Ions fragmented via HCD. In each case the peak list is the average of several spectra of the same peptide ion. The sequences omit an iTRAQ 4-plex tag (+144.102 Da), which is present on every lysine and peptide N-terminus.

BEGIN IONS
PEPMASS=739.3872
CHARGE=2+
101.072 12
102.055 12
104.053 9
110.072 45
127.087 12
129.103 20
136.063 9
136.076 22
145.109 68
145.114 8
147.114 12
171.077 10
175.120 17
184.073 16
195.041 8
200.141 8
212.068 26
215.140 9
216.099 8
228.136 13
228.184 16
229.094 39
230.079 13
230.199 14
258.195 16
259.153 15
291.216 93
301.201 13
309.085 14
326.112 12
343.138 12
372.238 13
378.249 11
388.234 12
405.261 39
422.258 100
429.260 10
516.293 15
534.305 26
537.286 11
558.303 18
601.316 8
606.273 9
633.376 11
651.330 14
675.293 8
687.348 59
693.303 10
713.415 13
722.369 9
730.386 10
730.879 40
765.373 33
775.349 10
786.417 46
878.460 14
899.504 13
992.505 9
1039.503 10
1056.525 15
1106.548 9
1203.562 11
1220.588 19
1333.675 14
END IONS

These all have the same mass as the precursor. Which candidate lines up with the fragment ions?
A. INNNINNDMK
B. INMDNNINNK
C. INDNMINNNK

Best fit: A

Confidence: 99%
Peaks accounted for:
immonium M	104.053
tag ion	145.109
a1	230.199
b1	258.195
y1	291.216
NNN internal	343.138
b2	372.238
y2	422.258
y3	537.286
y4	651.330
b5	713.415
parent-H2O^2+	730.386
parent-NH3^2+	730.879
y5	765.373
y6	878.460
y7	992.505
b8-NH3	1039.503
b8	1056.525
y8	1106.548
y9-NH3	1203.562
y9	1220.588